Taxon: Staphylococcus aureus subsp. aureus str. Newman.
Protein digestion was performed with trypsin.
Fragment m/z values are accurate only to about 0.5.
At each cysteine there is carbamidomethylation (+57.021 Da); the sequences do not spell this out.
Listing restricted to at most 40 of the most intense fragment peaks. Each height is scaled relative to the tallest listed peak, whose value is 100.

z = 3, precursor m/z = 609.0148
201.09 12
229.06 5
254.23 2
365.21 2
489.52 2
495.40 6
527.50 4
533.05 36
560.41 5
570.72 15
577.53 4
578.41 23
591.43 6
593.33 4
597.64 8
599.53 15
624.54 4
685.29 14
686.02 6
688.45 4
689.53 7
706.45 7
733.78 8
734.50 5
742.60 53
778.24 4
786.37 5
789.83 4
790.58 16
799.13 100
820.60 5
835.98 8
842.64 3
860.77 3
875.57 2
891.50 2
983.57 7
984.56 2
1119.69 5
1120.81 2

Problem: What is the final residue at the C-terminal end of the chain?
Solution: K, that is, lysine.

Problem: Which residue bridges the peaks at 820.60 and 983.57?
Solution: Here the gap is 162.97, a match for tyrosine (Y) with its residue mass of 163.06.

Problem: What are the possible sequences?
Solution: DIINHLNYK(+8.01)QPQVVK(+8.01) (99%)

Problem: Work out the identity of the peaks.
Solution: a2 = 201.09, y2 = 254.23, y13+++ = 533.05, y14+++ = 570.72, y5 = 578.41, b5 = 593.33, b10++ = 624.54, y11++ = 685.29, y12++ = 742.60, b13++ = 786.37, y13-NH3++ = 790.58, y13++ = 799.13, b7 = 820.60, b14++ = 835.98, y7 = 842.64, b8 = 983.57, b8 M+1 = 984.56

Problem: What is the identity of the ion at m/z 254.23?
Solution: The signal at m/z 254.23 is annotated y2: the last 2 residues (VK), charge 1+.